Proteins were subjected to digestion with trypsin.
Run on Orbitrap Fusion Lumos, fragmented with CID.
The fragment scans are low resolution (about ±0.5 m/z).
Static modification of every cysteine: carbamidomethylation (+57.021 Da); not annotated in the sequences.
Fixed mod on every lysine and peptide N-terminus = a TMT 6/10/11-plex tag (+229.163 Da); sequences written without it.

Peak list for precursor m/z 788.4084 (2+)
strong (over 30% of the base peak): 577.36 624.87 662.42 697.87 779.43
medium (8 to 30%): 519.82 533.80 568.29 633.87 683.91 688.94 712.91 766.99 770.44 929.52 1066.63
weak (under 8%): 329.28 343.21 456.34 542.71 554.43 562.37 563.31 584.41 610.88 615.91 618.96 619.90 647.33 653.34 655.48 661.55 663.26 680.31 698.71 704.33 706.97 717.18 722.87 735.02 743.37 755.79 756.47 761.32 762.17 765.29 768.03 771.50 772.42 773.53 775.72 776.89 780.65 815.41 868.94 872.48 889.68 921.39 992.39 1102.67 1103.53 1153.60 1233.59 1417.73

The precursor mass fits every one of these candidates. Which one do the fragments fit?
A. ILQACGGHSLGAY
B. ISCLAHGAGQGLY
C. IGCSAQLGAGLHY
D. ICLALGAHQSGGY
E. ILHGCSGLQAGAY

ILQACGGHSLGAY, listed as A.

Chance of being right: 99%
Peak labels: y(6) = 647.33, y(7) = 704.33, y(8) = 761.32, y(9) = 921.39, y(10) = 992.39, y(12) = 1233.59, b(1) = 343.21, b(2) = 456.34, b(3) = 584.41, b(4) = 655.48, b(5) = 815.41, b(6) = 872.48, b(7) = 929.52, b(8) = 1066.63, b(8)^2 = 533.80, b(9) = 1153.60, b(9)^2 = 577.36, b(10)^2 = 633.87, b(11)^2 = 662.42, b(12)^2 = 697.87, y(8)-18 = 743.37, y(11)-17 = 1103.53, b(9)-18^2 = 568.29, b(10)-18^2 = 624.87, b(12)-18^2 = 688.94, precursor-18^2 = 779.43, y(8) M+1 = 762.17